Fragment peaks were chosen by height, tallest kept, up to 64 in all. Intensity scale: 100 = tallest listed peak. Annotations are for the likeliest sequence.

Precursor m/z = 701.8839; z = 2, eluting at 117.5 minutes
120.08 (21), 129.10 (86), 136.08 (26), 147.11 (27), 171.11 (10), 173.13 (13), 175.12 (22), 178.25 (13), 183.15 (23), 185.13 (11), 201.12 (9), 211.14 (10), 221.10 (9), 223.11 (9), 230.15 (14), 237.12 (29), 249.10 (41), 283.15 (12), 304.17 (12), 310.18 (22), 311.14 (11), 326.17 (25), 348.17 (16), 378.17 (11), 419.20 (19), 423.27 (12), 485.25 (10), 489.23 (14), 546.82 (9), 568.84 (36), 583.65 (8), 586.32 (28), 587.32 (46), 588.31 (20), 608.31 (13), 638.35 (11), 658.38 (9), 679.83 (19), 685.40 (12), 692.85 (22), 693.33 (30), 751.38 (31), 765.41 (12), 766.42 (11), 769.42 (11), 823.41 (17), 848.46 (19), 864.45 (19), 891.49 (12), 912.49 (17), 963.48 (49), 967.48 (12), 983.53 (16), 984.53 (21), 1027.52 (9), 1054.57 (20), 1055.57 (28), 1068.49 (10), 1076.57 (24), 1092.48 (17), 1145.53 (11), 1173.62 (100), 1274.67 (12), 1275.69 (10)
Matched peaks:
- 147.11: y1+
- 310.18: y2+
- 423.27: y3+
- 685.40: y5+
- 848.46: y6+
- 963.48: y7+
- 1076.57: y8+
- 1173.62: y9+
- 587.32: y9++
- 1274.67: y10+
- 230.15: b2+
- 129.10: y1-H2O+
- 326.17: PLD internal
- 378.17: DYV internal
- 489.23: PLDY internal
- 136.08: Imm-Y
Best candidate: KTPLDYVYLYK (very strong, 99%)
Chemical formula: C69H103N13O18; Theoretical neutral mass: 1401.7544 Da; Precursor error: -0.8 ppm; Bond coverage: 9 of 10; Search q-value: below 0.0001; Protein's organism: Caenorhabditis elegans; Observed mass: 1401.753 Da; Residues the ladder does not order: V7-Y8

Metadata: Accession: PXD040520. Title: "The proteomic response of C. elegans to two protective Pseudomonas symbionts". The specimen is from Caenorhabditis elegans. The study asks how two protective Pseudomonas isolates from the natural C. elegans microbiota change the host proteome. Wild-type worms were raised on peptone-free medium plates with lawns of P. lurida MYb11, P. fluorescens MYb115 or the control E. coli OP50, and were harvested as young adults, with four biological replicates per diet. Conditions of this sample: material: whole body; genotype: wild type; treatment: Pseudomonas lurida MYb11; time: 12 h post L4 (young adult); medium: peptone-free medium plates. The enzyme used for digestion was trypsin. The spectra come from Orbitrap Fusion Lumos, and fragmentation was by HCD.